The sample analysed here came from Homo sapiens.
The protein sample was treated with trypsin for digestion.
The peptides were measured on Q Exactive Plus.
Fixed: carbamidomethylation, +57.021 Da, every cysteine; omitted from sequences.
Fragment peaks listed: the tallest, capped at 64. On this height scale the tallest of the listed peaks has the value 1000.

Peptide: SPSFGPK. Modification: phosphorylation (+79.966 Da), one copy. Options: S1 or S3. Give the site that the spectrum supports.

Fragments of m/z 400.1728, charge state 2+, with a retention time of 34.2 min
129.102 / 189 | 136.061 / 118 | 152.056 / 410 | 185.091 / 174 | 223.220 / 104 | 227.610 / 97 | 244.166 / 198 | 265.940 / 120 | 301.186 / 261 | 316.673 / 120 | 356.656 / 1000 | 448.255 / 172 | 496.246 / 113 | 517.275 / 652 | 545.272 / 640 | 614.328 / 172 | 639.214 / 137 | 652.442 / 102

SPS[Phospho]FGPK, with S3 as the site. Supporting ion data: b2 at 185.091 and y6++ at 356.656. Fit: S3, not S1.

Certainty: 0.95
Annotated peaks: 129.10 [y1-H2O]; 185.09 [b2]; 244.17 [y2]; 301.19 [y3]; 356.66 [y6++]; 448.26 [y4]; 517.28 [y5-H3PO4]; 614.33 [y6-H3PO4]